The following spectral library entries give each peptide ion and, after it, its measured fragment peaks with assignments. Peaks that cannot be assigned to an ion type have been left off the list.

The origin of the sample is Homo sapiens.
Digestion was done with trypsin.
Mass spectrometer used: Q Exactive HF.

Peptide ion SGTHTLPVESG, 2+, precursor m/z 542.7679
84.045 <0.21> <immonium E-H2O>
86.097 <0.25> <immonium L/I>
102.056 <0.42> <immonium E>
110.071 <0.28> <immonium H>
145.061 <0.23> <b2>
163.071 <1.00> <y2>
199.071 <0.31> <int. ES-H2O>
217.082 <0.06> <int. ES>
274.103 <0.25> <y3-H2O>
326.169 <0.12> <int. PVE>
347.680 <0.06> <b7^2>
466.204 <0.08> <b5-H2O>
484.215 <0.19> <b5>
579.284 <0.42> <b6-H2O>
597.299 <0.61> <b6>
793.419 <0.32> <b8>
Chance of being right: 99%